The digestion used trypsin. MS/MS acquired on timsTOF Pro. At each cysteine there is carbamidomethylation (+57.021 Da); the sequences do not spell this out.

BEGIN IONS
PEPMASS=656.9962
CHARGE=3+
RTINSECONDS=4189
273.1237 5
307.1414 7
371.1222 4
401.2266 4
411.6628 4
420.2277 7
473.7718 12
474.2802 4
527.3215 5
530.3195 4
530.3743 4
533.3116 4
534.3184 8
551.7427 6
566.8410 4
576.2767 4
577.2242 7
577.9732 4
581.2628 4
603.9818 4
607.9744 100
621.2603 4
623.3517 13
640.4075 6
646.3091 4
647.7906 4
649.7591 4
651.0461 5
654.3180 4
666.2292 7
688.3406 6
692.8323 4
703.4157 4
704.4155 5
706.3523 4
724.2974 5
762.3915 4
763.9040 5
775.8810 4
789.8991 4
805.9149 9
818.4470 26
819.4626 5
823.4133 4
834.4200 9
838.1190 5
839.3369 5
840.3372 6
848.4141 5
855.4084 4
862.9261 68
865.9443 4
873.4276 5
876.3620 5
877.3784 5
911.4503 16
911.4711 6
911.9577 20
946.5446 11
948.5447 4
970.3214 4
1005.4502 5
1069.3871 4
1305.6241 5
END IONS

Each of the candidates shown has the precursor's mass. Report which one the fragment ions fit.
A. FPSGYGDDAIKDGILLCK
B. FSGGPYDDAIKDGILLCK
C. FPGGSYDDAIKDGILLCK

C; FPGGSYDDAIKDGILLCK.

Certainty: firm
Annotation:
- 607.9744: y17+++
- 862.9261: y16++
- 818.4470: y7+
- 911.9577: y17++ M+1
- 911.4503: y17++
- 623.3517: y11++
- 473.7718: y8++
- 946.5446: y8+
- 805.9149: y14++
- 834.4200: y15++
- 307.1414: y2+
- 577.2242: internal-PGGSYD
- 420.2277: y3+
- 724.2974: b7+
- 839.3369: b8+
- 1005.4502: b10-H2O+
- 762.3915: y13++
- 703.4157: y6+
- 533.3116: y4+
- 576.2767: b11++
- 530.3195: y9++
- 823.4133: b16-NH3++